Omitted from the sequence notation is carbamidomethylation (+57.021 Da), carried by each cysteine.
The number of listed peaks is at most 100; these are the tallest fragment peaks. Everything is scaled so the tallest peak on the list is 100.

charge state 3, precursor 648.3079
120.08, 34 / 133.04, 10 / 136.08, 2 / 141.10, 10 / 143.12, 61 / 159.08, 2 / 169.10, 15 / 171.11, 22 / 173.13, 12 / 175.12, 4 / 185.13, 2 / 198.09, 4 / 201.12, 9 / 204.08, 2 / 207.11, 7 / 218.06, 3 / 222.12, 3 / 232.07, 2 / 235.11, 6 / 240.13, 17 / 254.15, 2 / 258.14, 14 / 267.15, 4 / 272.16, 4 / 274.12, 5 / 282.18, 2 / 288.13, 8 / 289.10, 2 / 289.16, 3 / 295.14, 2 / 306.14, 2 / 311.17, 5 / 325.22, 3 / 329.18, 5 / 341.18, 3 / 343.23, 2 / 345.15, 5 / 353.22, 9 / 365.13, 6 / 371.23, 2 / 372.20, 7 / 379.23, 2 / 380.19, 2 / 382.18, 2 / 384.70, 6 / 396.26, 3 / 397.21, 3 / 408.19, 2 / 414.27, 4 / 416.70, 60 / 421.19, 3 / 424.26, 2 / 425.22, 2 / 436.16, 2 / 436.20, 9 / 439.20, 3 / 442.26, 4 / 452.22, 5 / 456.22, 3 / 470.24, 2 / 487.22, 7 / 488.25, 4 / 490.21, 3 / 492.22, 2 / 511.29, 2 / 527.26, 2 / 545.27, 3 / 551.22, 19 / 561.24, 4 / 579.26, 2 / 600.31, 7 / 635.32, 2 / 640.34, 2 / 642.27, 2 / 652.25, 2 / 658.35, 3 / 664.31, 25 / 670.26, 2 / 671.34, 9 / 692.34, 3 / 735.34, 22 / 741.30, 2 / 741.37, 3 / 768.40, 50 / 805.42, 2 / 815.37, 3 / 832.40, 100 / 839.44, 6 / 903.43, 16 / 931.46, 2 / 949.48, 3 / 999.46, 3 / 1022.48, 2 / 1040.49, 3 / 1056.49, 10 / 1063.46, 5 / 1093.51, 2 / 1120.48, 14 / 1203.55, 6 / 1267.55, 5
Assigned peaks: 175.12 [y1 +R], 289.16 [y2 +N], 436.20 [y3 +M[Oxidation]], 551.22 [y4 +D], 664.31 [y5 +L], 735.34 [y6 +A], 832.40 [y7 +P], 416.70 [y7^2], 903.43 [y8 +A], 452.22 [y8^2], 1063.46 [y9 +C], 1120.48 [y10 +G], 1267.55 [y11 +F], 171.11 [b2 +GI], 258.14 [b3 +S], 371.23 [b4 +L], 442.26 [b5 +A], 1040.49 [b10], 372.20 [y3-64], 487.22 [y4-64], 600.31 [y5-64], 671.34 [y6-64], 768.40 [y7-64], 815.37 [y7-17], 384.70 [y7-64^2], 408.19 [y7-17^2], 839.44 [y8-64], 999.46 [y9-64], 1056.49 [y10-64], 1203.55 [y11-64], 240.13 [b3-18], 353.22 [b4-18], 424.26 [b5-18], 511.29 [b6-18], 658.35 [b7-18], 805.42 [b8-18], 1022.48 [b10-18], 1093.51 [b11-18], 143.12 [a2], 343.23 [a4], 414.27 [a5], 141.10 [int(AP-28)], 159.08 [int(AS)], 169.10 [int(AP)], 173.13 [int(IS-28)], 185.13 [int(LA)], 201.12 [int(IS)], 204.08 [int(CA-28)], 207.11 [int(SF-28)], 218.06 [int(GC)], 232.07 [int(CA)], 235.11 [int(SF)], 254.15 [int(SLA-18)], 267.15 [int(FF-28)], 272.16 [int(SLA)], 282.18 [int(PAL)], 288.13 [int(ASF-18)], 289.10 [int(GCA)], 295.14 [int(FF)], 306.14 [int(ASF)], 365.13 [int(FGC)], 382.18 [int(SFF)], 397.21 [int(PALD)], 436.16 [int(FGCA)], 439.20 [int(SFFG)], 120.08 [imm(F)], 133.04 [imm(C(cam))]
Best match: GISLASFFGCAPALDM[Oxidation]NR
Posterior probability: 99%
Organism: Nitrososphaera viennensis

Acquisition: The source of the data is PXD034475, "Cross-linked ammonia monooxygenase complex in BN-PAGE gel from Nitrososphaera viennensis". The specimen is from Nitrososphaera viennensis EN76. Protein digestion was performed with trypsin. Spectra from Q Exactive HF, fragmentation method HCD.